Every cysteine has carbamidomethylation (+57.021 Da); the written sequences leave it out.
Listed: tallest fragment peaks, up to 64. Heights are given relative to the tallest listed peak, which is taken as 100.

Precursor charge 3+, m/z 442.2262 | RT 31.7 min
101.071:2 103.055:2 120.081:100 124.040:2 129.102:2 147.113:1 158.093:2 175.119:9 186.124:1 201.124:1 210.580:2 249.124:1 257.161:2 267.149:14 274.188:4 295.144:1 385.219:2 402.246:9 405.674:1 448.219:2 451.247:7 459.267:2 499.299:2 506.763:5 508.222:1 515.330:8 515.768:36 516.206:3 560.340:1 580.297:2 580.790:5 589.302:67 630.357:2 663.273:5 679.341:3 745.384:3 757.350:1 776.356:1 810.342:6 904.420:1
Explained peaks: 120.081 (F immonium), 589.302 (y9^2), 515.768 (y8^2), 267.149 (a2), 175.119 (y1), 402.246 (y3), 515.330 (y4), 451.247 (y7^2), 810.342 (b6), 506.763 (y8-18^2), 580.790 (y9-17^2), 274.188 (y2), 516.206 (int(ERDD)), 745.384 (y6), 385.219 (y3-17), 158.093 (y1-17), 630.357 (y5), 101.071 (Q immonium), 257.161 (y2-17), 295.144 (b2), 405.674 (b6^2)
Top hit: FFERDDIQVR [confident, 99%]
Modifications: none
Chemical formula: C59H89N17O18
Theoretical neutral mass: 1323.6571 Da
Precursor mass error: -0.3 ppm
Share of listed intensity explained: 89%
Bonds covered: 9 of 9
Protein: Phenylalanine--tRNA ligase alpha subunit (pheS, Q0KBY9)
Residues: 249-258
Organism: Cupriavidus necator

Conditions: The sample was obtained from Cupriavidus necator H16. Recorded for this sample: strain: H16 (DSM 428); genome: GCA_000009285.2; material: whole cells; setting: chemostat steady state; medium: minimal medium, ammonium limitation (fructose carbon source); dilution rate: 0.25 per hour. Enzyme: trypsin. Mass spectrometer Q Exactive HF, fragmentation HCD.